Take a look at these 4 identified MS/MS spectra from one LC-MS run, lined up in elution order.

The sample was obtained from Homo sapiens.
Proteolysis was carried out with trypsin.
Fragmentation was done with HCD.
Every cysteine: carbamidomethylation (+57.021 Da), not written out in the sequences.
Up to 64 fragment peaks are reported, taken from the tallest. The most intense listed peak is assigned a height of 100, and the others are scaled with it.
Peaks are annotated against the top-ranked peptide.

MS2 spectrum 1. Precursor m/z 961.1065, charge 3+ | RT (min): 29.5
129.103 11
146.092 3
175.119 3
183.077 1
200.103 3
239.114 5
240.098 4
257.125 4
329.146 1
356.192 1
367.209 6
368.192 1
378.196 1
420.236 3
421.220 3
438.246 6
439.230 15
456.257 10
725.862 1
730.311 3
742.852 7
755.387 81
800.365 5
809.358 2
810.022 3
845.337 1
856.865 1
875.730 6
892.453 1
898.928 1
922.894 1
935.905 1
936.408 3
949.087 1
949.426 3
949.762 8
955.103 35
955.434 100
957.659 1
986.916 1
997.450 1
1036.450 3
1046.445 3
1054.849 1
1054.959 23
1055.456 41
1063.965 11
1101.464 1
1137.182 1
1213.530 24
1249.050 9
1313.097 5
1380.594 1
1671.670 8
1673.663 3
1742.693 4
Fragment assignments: y1 = 175.119, y7 = 755.387, y7++ = 378.196, y15++ = 742.852, y16++ = 800.365, y19++ = 986.916, y20++ = 1036.450, y23++ = 1213.530, y24++ = 1249.050, y25++ = 1313.097, y25+++ = 875.730, b2 = 257.125, b4 = 456.257, b20++ = 1063.965, b2-H2O = 239.114, b2-NH3 = 240.098, b3-H2O = 367.209, b3-NH3 = 368.192, b4-H2O = 438.246, b4-NH3 = 439.230, b8-NH3 = 892.453, b12-NH3 = 1380.594, b19-H2O++ = 997.450, b20-H2O++ = 1054.959, b20-NH3++ = 1055.456, prec-H2O+++ = 955.103, prec-NH3+++ = 955.434
Candidate: QQKAPQEVEEDDGRSGAGEDPPMPASR
Reliability: strong, 90%
Close rivals: n/a
Elemental formula: C116H185N37O47S
Mass error: +1.1 ppm
Bond coverage: 9 of 26
Protein: Transforming acidic coiled-coil-containing protein 3 (TACC3, Q9Y6A5)
Species: Homo sapiens
Stretches of unproven order: P5-E7, E9-D11, G13-D20, P21-S26

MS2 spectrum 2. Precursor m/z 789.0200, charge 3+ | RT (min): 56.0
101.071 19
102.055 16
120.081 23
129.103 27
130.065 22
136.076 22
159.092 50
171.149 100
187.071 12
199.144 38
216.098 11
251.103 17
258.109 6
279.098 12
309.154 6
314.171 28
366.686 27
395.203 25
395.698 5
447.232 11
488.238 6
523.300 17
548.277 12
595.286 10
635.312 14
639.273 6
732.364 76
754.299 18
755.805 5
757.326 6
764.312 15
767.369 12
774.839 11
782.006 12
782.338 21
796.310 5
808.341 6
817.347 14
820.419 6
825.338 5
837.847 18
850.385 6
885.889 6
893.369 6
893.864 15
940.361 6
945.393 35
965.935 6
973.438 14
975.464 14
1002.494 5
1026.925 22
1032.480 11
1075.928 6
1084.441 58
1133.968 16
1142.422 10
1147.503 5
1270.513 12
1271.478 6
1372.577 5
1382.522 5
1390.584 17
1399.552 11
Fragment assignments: y4 = 447.232, y5 = 548.277, y6 = 635.312, y7 = 732.364, y7++ = 366.686, y10 = 1032.480, y18++ = 885.889, b2 = 187.071, b6 = 595.286, b10 = 975.464, b12 = 1147.503, b15 = 1390.584, b17++ = 817.347, y6-H2O++ = 309.154, b15-H2O = 1372.577, b17-H2O++ = 808.341, a1 = 102.055, immonium W = 159.092
Candidate: EGLASHPGPEDGADGWGPSTNSAR
Reliability: strong, 90%
Close rivals: n/a
Elemental formula: C98H145N31O38
Mass error: +0.6 ppm
Bond coverage: 10 of 23
Protein: Zinc finger protein 646 (ZNF646, O15015)
Species: Homo sapiens
Stretches of unproven order: E1-G2, L3-H6, P7-E10, D11-G12, A13-D14, W16-G17, N21-R24

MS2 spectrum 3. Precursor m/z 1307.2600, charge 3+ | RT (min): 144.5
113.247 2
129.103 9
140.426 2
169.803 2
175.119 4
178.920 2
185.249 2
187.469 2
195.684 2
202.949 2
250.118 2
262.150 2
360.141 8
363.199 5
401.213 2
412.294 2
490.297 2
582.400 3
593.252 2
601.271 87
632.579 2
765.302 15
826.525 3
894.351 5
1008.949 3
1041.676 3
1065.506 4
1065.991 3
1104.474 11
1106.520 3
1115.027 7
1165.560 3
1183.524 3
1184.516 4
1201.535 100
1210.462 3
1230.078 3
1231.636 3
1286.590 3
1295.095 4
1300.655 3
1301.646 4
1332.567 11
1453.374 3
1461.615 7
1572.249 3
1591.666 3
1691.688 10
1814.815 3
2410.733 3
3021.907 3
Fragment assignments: y1 = 175.119, y2 = 262.150, y3 = 363.199, y5 = 593.252, y7 = 765.302, y8 = 894.351, y10 = 1104.474, y11 = 1201.535, y11++ = 601.271, y12 = 1332.567, y13 = 1461.615, y15 = 1691.688, b8 = 826.525, b12 = 1300.655, b21++ = 1065.506, b22++ = 1115.027, b23++ = 1165.560, b24++ = 1230.078, y11-H2O = 1183.524, y11-NH3 = 1184.516, b22-NH3++ = 1106.520, int(TEE) = 360.141, int(IKLG) = 412.294
Candidate: MIKLGLGIDEDDPTADDTSAAVTEEMPPLEGDDDTSR
Reliability: strong, 90%
Close rivals: n/a
Elemental formula: C161H259N41O68S2
Mass error: +1.8 ppm
Bond coverage: 15 of 36
Protein: Heat shock protein HSP 90-alpha (HSP90AA1, P07900)
Species: Homo sapiens
Stretches of unproven order: M1-I8, D9-D12, P13-A21, P28-L29, G31-D32

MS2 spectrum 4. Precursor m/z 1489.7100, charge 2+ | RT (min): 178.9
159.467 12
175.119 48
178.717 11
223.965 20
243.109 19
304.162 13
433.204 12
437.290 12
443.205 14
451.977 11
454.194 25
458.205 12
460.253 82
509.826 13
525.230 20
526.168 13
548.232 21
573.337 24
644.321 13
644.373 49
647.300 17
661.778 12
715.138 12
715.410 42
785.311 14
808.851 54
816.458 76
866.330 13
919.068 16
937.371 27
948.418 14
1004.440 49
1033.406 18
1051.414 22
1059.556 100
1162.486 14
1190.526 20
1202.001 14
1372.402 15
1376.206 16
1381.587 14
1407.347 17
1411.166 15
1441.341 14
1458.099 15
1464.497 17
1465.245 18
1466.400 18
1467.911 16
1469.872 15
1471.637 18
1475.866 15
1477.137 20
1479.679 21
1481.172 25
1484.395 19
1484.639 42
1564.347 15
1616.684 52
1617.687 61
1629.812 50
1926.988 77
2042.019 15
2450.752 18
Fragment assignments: y1 = 175.119, y4 = 460.253, y5 = 573.337, y6 = 644.373, y7 = 715.410, y8 = 816.458, y10 = 1059.556, y15 = 1629.812, y18 = 1926.988, b8 = 866.330, b9 = 937.371, b10 = 1051.414, b5-H2O = 454.194, b6-H2O = 525.230, b10-H2O = 1033.406
Candidate: EGDVAACYANPSLAQEELGWTAALGLDR isolated at M+1
Reliability: strong, 90%
Close rivals: n/a
Elemental formula: C128H197N35O45S
Bond coverage: 11 of 27
Protein: UDP-glucose 4-epimerase (GALE, Q14376)
Species: Homo sapiens
Stretches of unproven order: E1-Y8, P11-L13, A14-L18, G19-W20, G25-D27